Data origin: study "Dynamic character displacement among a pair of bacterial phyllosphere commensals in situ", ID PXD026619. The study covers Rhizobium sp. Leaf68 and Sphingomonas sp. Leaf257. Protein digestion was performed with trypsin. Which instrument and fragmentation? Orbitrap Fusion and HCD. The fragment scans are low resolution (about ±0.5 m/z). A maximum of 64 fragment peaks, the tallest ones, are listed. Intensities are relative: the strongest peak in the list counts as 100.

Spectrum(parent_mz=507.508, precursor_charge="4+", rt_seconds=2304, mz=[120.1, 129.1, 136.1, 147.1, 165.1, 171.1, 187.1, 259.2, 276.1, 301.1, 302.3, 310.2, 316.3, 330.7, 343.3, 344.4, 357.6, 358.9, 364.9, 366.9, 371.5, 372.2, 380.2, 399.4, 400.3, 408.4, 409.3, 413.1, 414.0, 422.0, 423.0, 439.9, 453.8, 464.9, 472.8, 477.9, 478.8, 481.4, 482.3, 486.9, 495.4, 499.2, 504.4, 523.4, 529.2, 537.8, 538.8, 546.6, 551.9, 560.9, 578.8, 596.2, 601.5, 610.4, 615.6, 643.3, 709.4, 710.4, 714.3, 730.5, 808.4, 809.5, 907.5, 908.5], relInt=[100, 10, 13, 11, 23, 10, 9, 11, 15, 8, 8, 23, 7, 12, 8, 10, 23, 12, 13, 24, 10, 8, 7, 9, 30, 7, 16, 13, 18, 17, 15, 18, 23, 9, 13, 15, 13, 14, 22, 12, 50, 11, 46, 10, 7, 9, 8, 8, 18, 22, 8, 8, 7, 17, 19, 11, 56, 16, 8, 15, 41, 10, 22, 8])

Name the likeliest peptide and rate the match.
FQGGHNAGHTLVVGENVYK
Probability correct: 99%

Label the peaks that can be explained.
120.1 [immonium F] | 129.1 [y1-H2O+] | 136.1 [immonium Y] | 147.1 [y1+] | 259.2 [b2-NH3+] | 276.1 [b2+] | 310.2 [y2+] | 409.3 [y3+] | 453.8 [b9++] | 495.4 [b10-H2O++] | 499.2 [a5+] | 504.4 [b10++] | 523.4 [y4+] | 551.9 [b11-H2O++] | 560.9 [b11++] | 601.5 [b12-H2O++] | 610.4 [b12++] | 709.4 [y6+] | 710.4 [y6+ 13C] | 808.4 [y7+] | 809.5 [y7+ 13C] | 907.5 [y8+] | 908.5 [y8+ 13C]

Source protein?
Adenylosuccinate synthetase (purA, A0ABU5LM32, Sphingomonas sanguinis), residues 33 to 51; number of other genes with the same peptide: 1.

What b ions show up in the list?
b2, b9, b10, b11 and b12.

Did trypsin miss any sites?
Missed cleavages: none.